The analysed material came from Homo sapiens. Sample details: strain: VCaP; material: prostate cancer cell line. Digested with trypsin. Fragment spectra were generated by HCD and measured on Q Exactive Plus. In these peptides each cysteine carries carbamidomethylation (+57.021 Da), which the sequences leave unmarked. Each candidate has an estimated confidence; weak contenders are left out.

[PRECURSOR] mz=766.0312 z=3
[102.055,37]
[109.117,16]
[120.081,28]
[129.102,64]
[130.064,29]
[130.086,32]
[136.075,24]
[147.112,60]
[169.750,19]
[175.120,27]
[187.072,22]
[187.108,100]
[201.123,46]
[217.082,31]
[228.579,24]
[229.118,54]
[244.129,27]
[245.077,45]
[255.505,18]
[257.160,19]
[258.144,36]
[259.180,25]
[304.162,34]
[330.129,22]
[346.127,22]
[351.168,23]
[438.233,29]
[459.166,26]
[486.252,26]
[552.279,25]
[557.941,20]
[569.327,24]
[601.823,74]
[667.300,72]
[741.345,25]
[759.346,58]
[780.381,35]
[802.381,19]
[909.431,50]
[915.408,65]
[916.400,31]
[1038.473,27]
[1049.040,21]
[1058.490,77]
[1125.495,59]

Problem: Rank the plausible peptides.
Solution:
1. DKEISADLADLSEELDNYQK, probability 99%

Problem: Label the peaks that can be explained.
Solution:
  147.112 y1
  438.233 y3
  552.279 y4
  667.300 y5
  780.381 y6
  909.431 y7
  1038.473 y8
  1125.495 y9
  244.129 b2
  486.252 b4
  759.346 b7
  1058.490 b10
  129.102 y1-H2O
  130.086 y1-NH3
  257.160 y2-H2O
  258.144 y2-NH3
  741.345 b7-H2O
  187.072 internal AD
  201.123 internal IS
  217.082 internal SE
  229.118 internal DL
  102.055 imm E
  136.075 imm Y

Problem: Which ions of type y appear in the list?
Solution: y1, y3, y4, y5, y6, y7, y8 and y9.

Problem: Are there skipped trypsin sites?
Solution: Yes: after K2 (1 in all).